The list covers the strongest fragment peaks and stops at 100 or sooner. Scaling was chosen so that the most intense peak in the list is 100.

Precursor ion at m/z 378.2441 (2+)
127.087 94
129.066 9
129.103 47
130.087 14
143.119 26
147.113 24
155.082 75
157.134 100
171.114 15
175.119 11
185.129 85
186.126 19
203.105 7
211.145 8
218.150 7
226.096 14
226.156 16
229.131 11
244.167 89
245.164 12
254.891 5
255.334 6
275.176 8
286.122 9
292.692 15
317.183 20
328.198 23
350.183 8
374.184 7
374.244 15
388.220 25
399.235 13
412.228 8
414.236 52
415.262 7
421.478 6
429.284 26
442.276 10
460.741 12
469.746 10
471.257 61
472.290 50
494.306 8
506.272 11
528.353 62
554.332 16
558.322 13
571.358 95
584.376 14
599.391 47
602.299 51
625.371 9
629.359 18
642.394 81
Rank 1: IAVGK(carb)PK [0.90]
Mods: carbamylation on K5 | Calculated mass: 754.4701 Da | Mass error: +4.7 ppm | Share of listed intensity explained: 44% | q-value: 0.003 | Precursor neutral mass: 754.474 Da
Fragment matches:
ion	m/z
y1	147.11
y2	244.17
y4	472.29
y5	571.36
y6	642.39
b2	185.13
y1-H2O	129.10
y1-NH3	130.09
y2-H2O	226.16
y5-NH3	554.33
y6-NH3	625.37
b5-H2O	494.31
a2	157.13
internal VGK(carb)	328.20
internal AVGK(carb)	399.24

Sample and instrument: The study's record names Anolis carolinensis and Pogona vitticeps. Experimental condition: material: back skin. Protease: trypsin. Mass spectrometer Orbitrap Exploris 480, fragmentation HCD.